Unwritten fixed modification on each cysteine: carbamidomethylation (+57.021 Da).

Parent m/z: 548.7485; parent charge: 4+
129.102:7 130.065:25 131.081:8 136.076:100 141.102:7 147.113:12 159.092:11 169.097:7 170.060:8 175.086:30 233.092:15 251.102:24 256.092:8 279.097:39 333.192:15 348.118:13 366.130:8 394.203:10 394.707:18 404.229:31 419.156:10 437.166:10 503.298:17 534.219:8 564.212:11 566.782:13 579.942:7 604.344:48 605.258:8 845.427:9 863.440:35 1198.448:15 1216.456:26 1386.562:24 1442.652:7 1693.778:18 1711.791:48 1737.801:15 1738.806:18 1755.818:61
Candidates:
#1 YDSAPATDGSGTALGWTVAWK and a potassium ion in place of a proton (+37.956 Da), position not fixed by the fragments (confidence 90%)
From protein: Streptavidin (P22629)
Protein positions: 84-104
Peak labels: 129.102 y1-18, 136.076 imm. Y, 141.102 int. AP-28, 147.113 y1, 159.092 imm. W, 169.097 int. AP, 251.102 a2, 279.097 b2, 333.192 y2, 348.118 b3-18, 366.130 b3, 404.229 y3, 419.156 b4-18, 437.166 b4, 503.298 y4, 534.219 b5, 604.344 y5, 605.258 b6, 1737.801 y17-18, 1738.806 y17-18 13C, 1755.818 y17

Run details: The biological material was derived from Homo sapiens. Enzyme: trypsin. Data were collected on Orbitrap Fusion Lumos. Fragments with a clear isotope pattern were recalculated as singly charged ions.